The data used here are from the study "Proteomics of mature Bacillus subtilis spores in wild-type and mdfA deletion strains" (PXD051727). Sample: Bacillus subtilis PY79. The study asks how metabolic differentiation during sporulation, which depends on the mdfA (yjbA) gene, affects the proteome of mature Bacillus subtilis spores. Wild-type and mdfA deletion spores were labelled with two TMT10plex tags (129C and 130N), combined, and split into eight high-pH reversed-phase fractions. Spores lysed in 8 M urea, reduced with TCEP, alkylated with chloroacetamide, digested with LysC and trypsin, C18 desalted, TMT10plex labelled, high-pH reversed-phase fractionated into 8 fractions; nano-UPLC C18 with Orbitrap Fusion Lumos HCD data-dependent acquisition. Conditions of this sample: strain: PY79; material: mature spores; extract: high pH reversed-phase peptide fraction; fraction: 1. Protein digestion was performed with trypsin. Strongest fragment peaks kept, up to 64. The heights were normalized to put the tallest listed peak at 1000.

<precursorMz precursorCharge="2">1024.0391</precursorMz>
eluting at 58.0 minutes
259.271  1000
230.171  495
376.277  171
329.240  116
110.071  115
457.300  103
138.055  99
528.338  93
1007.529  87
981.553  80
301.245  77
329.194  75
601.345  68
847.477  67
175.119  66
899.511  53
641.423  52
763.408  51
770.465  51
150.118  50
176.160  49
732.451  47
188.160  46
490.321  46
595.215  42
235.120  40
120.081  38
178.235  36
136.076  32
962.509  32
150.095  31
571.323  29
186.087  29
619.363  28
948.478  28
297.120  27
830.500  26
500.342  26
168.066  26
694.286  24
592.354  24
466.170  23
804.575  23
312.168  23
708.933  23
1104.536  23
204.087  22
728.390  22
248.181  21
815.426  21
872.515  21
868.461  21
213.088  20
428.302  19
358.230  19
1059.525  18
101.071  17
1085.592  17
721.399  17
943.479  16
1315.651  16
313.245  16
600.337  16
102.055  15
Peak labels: 230.171 whole tag, 376.277 y1, 329.240 b1, 457.300 b2, 528.338 b3, 301.245 a1, 847.477 y5, 899.511 b6, 641.423 b4, 770.465 b5, 732.451 y4, 490.321 y2, 962.509 y6, 619.363 y3, 500.342 a3, 1059.525 y7-NH3, 101.071 Q immonium, 102.055 E immonium
Candidate: [TMT6plex]-VQALEEANN[Deamidated]DLENK[TMT6plex] picked at isotope +1 (possible, 60%); else [TMT6plex]-VQALEEAN[Deamidated]N[Deamidated]DLENK[TMT6plex] (unlikely, 20%); else [TMT6plex]-VQALEEAN[Deamidated]NDLENK[TMT6plex] picked at isotope +1 (unlikely, 5%)
Either deamidation, or the instrument picked a heavier isotope.
Protein: Keratin, type I cytoskeletal 9 (KRT9, P35527)
Organism: Homo sapiens
Precursor neutral mass: 2046.064 Da (M+1 peak)